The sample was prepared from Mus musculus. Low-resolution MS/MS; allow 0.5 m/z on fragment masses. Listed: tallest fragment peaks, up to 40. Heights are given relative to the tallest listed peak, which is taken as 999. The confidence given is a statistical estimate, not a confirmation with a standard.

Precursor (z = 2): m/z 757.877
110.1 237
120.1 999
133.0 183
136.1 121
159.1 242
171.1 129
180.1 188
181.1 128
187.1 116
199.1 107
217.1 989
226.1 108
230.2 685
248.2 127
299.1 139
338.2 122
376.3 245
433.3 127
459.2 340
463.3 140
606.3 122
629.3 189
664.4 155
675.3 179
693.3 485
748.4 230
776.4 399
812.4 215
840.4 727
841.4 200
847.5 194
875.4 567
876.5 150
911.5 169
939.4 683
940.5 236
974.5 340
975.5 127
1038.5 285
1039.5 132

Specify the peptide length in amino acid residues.
Its length is 8 residues.

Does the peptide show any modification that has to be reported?
Yes. Modification list: a TMT 6/10/11-plex tag on the N-terminus, phosphorylation on S1, phosphorylation on T3 and a TMT 6/10/11-plex tag on K8.

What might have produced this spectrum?
[TMT6plex]-S[Phospho]PT[Phospho]TVYTK[TMT6plex], probability 0.85

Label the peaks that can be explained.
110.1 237 ?
120.1 999 ?
133.0 183 ?
136.1 121 imm Y
159.1 242 ?
171.1 129 ?
180.1 188 ?
181.1 128 ?
187.1 116 ?
199.1 107 ?
217.1 989 ?
226.1 108 ?
230.2 685 ?
248.2 127 ?
299.1 139 ?
338.2 122 ?
376.3 245 y1
433.3 127 ?
459.2 340 ?
463.3 140 ?
606.3 122 ?
629.3 189 ?
664.4 155 ?
675.3 179 b3
693.3 485 ?
748.4 230 ?
776.4 399 b4
812.4 215 ?
840.4 727 y5
841.4 200 y5 isotope
847.5 194 a5
875.4 567 b5
876.5 150 b5 isotope
911.5 169 ?
939.4 683 ?
940.5 236 ?
974.5 340 ?
975.5 127 ?
1038.5 285 b6
1039.5 132 b6 isotope

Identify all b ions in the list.
b3, b4, b5 and b6.

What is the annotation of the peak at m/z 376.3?
mz=376.3; ion=y1; description=the last residue (K), charge 1+